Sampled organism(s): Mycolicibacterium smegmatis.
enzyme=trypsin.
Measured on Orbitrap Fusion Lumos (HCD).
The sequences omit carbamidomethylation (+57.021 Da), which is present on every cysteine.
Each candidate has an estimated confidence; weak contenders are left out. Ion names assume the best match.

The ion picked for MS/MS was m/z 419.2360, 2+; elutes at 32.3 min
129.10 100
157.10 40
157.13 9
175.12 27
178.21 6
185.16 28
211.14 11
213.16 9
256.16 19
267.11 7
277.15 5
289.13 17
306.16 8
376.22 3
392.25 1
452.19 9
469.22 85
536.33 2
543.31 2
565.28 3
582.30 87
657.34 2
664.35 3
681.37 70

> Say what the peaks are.
175.12 y(1) +R, 306.16 y(2) +M, 469.22 y(3) +Y, 582.30 y(4) +L, 681.37 y(5) +V, 157.10 b(2) +GV, 256.16 b(3) +V, 289.13 y(2)-NH3, 452.19 y(3)-NH3, 565.28 y(4)-NH3, 664.35 y(5)-NH3, 129.10 a(2), 185.16 int(VL-CO), 213.16 int(VL), 277.15 int(LY), 376.22 int(VLY)

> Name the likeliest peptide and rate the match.
1) GVVLYMR [0.99]

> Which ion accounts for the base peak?
m/z 129.10 is assigned as a(2), that is, the first 2 residues (GV), charge 1+, minus CO.

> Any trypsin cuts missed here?
Zero missed sites.

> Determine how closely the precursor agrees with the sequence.
Calculation gives m/z 419.2362, hence an error of -0.5 ppm.